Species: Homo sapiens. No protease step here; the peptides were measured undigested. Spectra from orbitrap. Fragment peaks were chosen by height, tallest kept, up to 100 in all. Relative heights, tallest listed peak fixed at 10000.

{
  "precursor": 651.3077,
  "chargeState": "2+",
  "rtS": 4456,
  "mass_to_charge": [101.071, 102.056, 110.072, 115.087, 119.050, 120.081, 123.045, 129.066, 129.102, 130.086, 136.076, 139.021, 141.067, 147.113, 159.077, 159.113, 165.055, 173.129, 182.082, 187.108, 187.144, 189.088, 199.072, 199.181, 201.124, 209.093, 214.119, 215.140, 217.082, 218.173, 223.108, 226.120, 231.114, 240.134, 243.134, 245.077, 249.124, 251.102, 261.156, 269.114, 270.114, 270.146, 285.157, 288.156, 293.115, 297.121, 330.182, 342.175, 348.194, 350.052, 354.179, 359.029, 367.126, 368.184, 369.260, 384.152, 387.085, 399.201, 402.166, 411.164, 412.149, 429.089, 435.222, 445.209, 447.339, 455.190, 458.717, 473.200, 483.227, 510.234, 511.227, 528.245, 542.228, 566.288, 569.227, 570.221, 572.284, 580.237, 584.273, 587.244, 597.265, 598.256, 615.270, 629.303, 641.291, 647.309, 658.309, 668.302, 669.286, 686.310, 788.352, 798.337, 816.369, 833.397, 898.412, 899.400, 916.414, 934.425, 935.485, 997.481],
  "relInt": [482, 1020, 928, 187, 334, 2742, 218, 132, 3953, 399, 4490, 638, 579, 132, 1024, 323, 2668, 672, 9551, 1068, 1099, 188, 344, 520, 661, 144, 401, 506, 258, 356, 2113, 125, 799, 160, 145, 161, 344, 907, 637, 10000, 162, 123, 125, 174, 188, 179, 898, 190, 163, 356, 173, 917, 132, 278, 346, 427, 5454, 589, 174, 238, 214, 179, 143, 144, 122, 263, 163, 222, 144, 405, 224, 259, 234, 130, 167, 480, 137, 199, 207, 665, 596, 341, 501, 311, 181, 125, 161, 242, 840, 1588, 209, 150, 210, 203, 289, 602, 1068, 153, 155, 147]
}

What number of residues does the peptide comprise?
The peptide is 13 residues long.

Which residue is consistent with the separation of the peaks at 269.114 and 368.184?
Difference 99.070, in line with valine (V) (residue mass 99.068).

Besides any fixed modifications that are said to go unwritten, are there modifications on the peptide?
No, there is none to report.

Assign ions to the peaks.
y2+ (269.114), y1+ (182.082), immonium Y (136.076), immonium F (120.081), b8+ (686.310), internal VS (187.108), b10-H2O+ (916.414), b2+ (159.077), immonium E (102.056), y2-H2O+ (251.102), internal VFT-H2O (330.182), b8-NH3+ (669.286), internal FT-H2O (231.114), internal TV-CO (173.129), b7+ (587.244), internal TV (201.124), b2-H2O+ (141.067), internal GA-CO (101.071), b7-NH3+ (570.221), b5-H2O+ (384.152), internal NV (214.119), internal FT (249.124), internal SE-H2O (199.072), internal VS-CO (159.113), y3+ (368.184), b6-H2O+ (455.190), internal SE (217.082), b8-H2O+ (668.302), b6+ (473.200), internal GANV (342.175), internal SE-CO (189.088), internal TVS (288.156), b5+ (402.166), b7-H2O+ (569.227), internal VFT (348.194), b10+ (934.425), a6+ (445.209), internal FTVS (435.222), internal GA (129.066), internal ANV (285.157), internal TVS-H2O (270.146)

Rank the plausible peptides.
ASEGGANVFTVSY
Reliability: 0.99
Runners-up: nothing close

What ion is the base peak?
The signal at m/z 269.114 corresponds to y2+, namely the last 2 residues (SY), charge 1+.

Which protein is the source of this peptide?
Aspartate--tRNA ligase, cytoplasmic (DARS1, P14868), residues 227 to 239.

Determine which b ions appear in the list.
b2, b5, b6, b7, b8 and b10.